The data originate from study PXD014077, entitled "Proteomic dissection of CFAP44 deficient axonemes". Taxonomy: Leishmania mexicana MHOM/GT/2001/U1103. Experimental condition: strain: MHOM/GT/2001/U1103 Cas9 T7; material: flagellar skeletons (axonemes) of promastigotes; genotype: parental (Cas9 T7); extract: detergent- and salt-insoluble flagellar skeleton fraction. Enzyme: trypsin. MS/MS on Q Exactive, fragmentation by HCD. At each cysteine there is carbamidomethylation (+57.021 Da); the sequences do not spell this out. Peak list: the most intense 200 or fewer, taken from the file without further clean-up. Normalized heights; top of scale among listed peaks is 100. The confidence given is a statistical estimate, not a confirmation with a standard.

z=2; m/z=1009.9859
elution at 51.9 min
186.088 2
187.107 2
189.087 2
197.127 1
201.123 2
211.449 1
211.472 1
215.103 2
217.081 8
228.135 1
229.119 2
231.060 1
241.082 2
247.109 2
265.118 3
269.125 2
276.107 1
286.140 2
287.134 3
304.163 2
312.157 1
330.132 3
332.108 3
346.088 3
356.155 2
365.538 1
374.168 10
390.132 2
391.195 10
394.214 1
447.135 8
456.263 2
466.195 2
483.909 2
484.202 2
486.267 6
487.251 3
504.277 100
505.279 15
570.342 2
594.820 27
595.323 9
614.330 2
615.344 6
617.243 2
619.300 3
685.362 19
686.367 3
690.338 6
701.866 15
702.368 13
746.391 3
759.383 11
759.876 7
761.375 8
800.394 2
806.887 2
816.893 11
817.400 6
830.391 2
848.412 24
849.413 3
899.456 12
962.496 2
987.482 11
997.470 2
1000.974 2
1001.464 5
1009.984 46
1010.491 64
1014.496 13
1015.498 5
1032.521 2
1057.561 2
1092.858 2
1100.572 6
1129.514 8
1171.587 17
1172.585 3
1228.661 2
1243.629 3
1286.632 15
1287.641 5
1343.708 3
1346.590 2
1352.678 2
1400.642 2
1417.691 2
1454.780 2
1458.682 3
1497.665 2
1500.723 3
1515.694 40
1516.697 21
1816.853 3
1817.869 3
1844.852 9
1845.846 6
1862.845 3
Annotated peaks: y2 +ER at 304.163, y3 +S at 391.195, y4 +L at 504.277, y5 +D at 619.300, y6 +A at 690.338, y7 +A at 761.375, y8 +S at 848.412, y11++ +ALR at 594.820, y13++ +VD at 701.866, y14++ +D at 759.383, y15++ +D at 816.893, b6 at 617.243, b15 at 1515.694, b18 +LSE at 1844.852, y2-NH3 at 287.134, y3-NH3 at 374.168, y4-H2O at 486.267, y4-NH3 at 487.251, y8-H2O at 830.391, y9-NH3 at 987.482, y10-NH3 at 1100.572, y12-NH3 at 1286.632, y14-NH3 at 1500.723, b5-H2O at 484.202, b15-H2O at 1497.665, a18 at 1816.853, parent-H2O++ at 1000.974, parent-NH3++ at 1001.464, parent++ at 1009.984, int. DV-CO at 187.107, int. TD-CO at 189.087, int. LS at 201.123, int. DV at 215.103, int. TD at 217.081, int. DL at 229.119, int. DD at 231.060, int. VDA at 286.140, int. DDV at 330.132, int. TDD at 332.108, int. DDD at 346.088, int. TDDD at 447.135, y4 iso1 at 505.279, y11++ iso1 at 595.323, y13++ iso1 at 702.368, y15++ iso1 at 817.400, y8 iso1 at 849.413, parent++ iso1 at 1010.491, y12-NH3 iso1 at 1287.641, b15 iso1 at 1516.697, a18 iso1 at 1817.869, b18 iso1 at 1845.846
Sequence: GLTDDDVDALRSAADLSER
P(correct): 99%
Elemental formula: C81H135N25O35; Precursor error: +1.0 ppm; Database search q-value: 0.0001; Taxon: Leishmania mexicana